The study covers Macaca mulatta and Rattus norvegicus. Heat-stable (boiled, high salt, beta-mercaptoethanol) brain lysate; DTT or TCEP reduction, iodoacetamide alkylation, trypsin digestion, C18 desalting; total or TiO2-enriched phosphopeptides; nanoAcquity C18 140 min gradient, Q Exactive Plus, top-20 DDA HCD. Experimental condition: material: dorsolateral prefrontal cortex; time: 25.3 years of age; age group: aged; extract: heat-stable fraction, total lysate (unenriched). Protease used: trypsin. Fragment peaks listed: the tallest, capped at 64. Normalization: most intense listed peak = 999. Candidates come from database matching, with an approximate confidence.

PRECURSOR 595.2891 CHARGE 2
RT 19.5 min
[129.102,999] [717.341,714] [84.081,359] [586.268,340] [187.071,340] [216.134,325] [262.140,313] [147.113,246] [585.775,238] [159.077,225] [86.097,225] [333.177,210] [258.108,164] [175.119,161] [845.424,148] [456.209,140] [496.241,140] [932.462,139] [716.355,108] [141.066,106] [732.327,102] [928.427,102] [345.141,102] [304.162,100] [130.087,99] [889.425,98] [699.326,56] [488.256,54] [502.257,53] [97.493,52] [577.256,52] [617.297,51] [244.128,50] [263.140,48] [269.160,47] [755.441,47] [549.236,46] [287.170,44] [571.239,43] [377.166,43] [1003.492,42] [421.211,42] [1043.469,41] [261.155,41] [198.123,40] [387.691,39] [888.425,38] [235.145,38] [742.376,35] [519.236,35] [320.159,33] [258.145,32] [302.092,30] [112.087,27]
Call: GEASKPTAADN[Deamidated]K (0.99)
Chemical formula: C48H80N14O21; Calculated monoisotopic mass: 1188.5622 Da; Error: +1.2 ppm; Explained intensity: 66%; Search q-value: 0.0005; Measured neutral mass: 1188.564 Da
Fragment assignments:
imm(K-NH3) 84.081
y1-H2O 129.102
y1-NH3 130.087
y1 147.113
a2 159.077
b2 187.071
int SK-H2O 198.123
int SK 216.134
y2-H2O 244.128
b3 258.108
y2 262.140
int ASK-H2O 269.160
int ASK 287.170
b4 345.141
y3 377.166
b5-NH3 456.209
y10^2 502.257
y5 519.236
int PTAADN[Deamidated] 571.239
y7-H2O 699.326
y7 717.341
b8 742.376
y8 845.424
b10 928.427
y9 932.462
y10 1003.492
b11 1043.469